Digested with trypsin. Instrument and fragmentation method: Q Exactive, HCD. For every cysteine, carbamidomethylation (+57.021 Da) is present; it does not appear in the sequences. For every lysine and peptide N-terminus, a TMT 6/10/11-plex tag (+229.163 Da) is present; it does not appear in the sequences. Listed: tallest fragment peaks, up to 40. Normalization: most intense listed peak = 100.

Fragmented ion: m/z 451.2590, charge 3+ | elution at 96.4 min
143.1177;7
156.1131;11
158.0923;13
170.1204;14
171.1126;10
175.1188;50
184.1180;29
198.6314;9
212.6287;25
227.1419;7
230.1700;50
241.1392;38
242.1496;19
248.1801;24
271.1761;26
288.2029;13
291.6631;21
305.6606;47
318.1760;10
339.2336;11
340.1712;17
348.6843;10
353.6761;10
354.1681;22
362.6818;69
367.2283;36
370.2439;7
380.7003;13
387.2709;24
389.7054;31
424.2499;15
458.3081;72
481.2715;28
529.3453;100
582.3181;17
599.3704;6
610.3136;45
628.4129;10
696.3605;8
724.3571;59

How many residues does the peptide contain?
11 residues.

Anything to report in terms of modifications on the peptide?
No, nothing to report.

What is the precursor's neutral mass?
The value is 1350.755 Da, the product of (m/z − 1.00728) and 3.

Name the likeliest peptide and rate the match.
HGGENVAAVLR
Confidence: 99%

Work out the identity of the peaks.
y1 (175.12); y2 (288.20); y3 (387.27); y4 (458.31); y5 (529.35); y6 (628.41); b1 (367.23); b1^2 (184.12); b2 (424.25); b2^2 (212.63); b3 (481.27); b3^2 (241.14); b4 (610.31); b4^2 (305.66); b5 (724.36); b5^2 (362.68); y1-NH3 (158.09); y2-NH3 (271.18); y3-NH3 (370.24); b5-H2O^2 (353.68); b5-NH3^2 (354.17); a1 (339.23); a4 (582.32); a5 (696.36); internal-VA-CO (143.12); internal-VA (171.11); internal-VAA (242.15); cleaved tag (230.17)

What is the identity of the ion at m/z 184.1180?
The peak at m/z 184.1180 comes from b1^2, that is, the first residue (H), charge 2+.

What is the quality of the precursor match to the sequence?
The theoretical m/z is 451.2596, which gives an error of -1.4 ppm.

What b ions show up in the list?
b1, b2, b3, b4 and b5.

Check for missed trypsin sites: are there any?
There are none.